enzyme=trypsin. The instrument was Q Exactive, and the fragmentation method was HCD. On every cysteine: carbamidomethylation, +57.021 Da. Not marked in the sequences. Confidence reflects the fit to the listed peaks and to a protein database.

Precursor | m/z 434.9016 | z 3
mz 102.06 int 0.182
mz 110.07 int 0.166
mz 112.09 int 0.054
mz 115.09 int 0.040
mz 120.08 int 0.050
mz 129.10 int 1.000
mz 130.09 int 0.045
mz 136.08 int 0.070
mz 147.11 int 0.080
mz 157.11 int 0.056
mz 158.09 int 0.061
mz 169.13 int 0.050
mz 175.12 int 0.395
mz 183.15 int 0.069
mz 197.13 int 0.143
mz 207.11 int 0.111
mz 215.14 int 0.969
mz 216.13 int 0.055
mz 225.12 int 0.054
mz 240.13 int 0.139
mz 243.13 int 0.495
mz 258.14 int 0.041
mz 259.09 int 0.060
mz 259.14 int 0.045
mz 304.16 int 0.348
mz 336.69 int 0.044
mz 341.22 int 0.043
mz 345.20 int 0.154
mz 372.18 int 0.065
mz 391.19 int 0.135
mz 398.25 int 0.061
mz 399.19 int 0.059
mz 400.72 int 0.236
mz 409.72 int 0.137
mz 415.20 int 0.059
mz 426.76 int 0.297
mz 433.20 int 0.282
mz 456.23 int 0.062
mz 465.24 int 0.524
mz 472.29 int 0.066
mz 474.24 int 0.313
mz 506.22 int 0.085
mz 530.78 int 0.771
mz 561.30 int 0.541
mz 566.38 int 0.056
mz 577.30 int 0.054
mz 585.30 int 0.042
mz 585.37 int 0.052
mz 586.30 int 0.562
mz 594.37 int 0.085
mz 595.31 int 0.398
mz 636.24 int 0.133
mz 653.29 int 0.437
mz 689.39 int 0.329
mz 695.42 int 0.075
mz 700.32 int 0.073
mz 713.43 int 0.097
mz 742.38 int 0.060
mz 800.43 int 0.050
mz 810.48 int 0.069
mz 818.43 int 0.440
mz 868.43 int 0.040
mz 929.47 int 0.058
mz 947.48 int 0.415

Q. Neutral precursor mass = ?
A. A neutral mass of 1301.683 Da follows from (m/z − 1.00728) × 3.

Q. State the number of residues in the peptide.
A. Peptide length = 10 residues.

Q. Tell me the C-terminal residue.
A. Residue: arginine (R).

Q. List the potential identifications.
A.
* LEIEEKKEER [99%]

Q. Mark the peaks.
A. 175.12 -> y_1; 304.16 -> y_2; 433.20 -> y_3; 561.30 -> y_4; 689.39 -> y_5; 345.20 -> y_5++; 818.43 -> y_6; 409.72 -> y_6++; 947.48 -> y_7; 474.24 -> y_7++; 530.78 -> y_8++; 595.31 -> y_9++; 243.13 -> b_2; 157.11 -> y_1-H2O; 158.09 -> y_1-NH3; 336.69 -> y_5-NH3++; 800.43 -> y_6-H2O; 400.72 -> y_6-H2O++; 929.47 -> y_7-H2O; 465.24 -> y_7-H2O++; 586.30 -> y_9-H2O++; 225.12 -> b_2-H2O; 215.14 -> a_2; 240.13 -> int(EK-H2O); 258.14 -> int(EK); 259.09 -> int(EE); 372.18 -> int(EIE); 102.06 -> Imm-E; 112.09 -> Imm-R-NH3
Probably mixed in: RQLPVTR (2+, m/z 435.27): 398.25 -> b_3; 472.29 -> y_4; 585.37 -> y_5; 594.37 -> b_5; 695.42 -> b_6; 713.43 -> y_6